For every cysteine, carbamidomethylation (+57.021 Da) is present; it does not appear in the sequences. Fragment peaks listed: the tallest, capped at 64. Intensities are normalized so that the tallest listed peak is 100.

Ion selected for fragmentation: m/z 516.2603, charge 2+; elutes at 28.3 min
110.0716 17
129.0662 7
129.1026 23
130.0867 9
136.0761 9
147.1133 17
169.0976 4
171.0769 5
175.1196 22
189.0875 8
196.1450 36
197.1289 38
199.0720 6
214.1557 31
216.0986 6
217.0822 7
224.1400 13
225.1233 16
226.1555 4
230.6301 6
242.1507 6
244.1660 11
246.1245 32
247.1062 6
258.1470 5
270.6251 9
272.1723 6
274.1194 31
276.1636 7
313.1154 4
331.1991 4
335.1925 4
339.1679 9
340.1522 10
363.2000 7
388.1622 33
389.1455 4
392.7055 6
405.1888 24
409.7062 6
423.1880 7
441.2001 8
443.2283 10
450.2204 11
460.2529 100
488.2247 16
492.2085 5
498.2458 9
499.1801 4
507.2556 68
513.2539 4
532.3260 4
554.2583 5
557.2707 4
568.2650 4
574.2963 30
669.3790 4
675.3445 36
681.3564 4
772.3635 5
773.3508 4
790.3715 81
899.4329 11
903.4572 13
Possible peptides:
1. QLDTNPSTR	almost certain, 99%
Modified residues: none
Calculated monoisotopic mass: 1030.5043 Da
Error: +1.7 ppm
Bonds covered: 7 of 8
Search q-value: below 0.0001
Residues whose order the peaks leave open: S7-T8
Fragment matches:
y1 175.1196
y3 363.2000
y4 460.2529
y4^2+ 230.6301
y5 574.2963
y6 675.3445
y7 790.3715
y8 903.4572
b2 242.1507
y4-17 443.2283
y5-17 557.2707
y7-18 772.3635
y7-17 773.3508
b2-18 224.1400
b2-17 225.1233
b3-18 339.1679
b3-17 340.1522
b4-17 441.2001
b5-18 554.2583
a2 214.1557
precursor-18^2+ 507.2556
internal ST-18 171.0769
internal ST 189.0875
internal DT-18 199.0720
internal TN 216.0986
internal DT 217.0822

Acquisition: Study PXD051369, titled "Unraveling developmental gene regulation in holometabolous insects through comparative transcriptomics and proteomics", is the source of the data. The analysed material came from Bombyx mori. Recorded for this sample: material: whole animal; time: pupa, day 3 post-pupation; stage: pupa. Proteins were subjected to digestion with trypsin. Instrument: Orbitrap Exploris 480 (fragmentation by HCD).